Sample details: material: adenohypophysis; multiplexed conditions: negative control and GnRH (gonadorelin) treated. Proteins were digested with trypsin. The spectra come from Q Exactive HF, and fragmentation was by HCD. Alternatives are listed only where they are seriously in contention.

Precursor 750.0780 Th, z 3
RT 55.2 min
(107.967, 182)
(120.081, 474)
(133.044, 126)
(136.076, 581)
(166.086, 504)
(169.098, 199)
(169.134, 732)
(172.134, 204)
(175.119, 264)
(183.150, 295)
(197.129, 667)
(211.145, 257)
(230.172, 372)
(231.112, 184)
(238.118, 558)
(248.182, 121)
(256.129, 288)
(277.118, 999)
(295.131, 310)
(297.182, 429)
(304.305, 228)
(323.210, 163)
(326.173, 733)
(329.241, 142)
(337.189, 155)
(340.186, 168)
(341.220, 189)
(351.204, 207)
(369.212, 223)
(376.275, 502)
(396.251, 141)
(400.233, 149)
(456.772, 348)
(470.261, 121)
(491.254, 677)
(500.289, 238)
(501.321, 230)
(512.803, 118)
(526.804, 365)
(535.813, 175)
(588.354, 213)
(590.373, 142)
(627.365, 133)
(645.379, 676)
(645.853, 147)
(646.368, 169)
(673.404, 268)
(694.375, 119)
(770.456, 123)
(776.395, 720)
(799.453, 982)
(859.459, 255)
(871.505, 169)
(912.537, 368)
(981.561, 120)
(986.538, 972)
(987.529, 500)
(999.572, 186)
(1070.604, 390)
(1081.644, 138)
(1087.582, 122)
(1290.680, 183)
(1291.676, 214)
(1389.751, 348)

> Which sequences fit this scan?
1) [TMT6plex]-VTASGPGLSAYGVPASLPVEF - confident, 99%

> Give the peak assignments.
y(2)-H2O 277.12 | b(7) 799.45 | PVE internal 326.17 | y(4) 491.25 | b(5) 645.38 | Y immonium 136.08 | PAS-H2O internal 238.12 | y(1) 166.09 | F immonium 120.08 | b(10) 1070.60 | cleaved tag 230.17 | b(8) 912.54 | b(13) 1389.75 | y(2) 295.13 | PAS internal 256.13 | y(8) 859.46 | b(3) 501.32 | PASL internal 369.21 | b(12) iso1 1291.68 | b(4) 588.35 | b(9) 999.57 | b(12) 1290.68 | b(1) 329.24 | b(5)-H2O 627.37 | b(9)-H2O 981.56

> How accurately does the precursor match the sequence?
The error is +5.9 ppm, given a calculated m/z of 750.0736.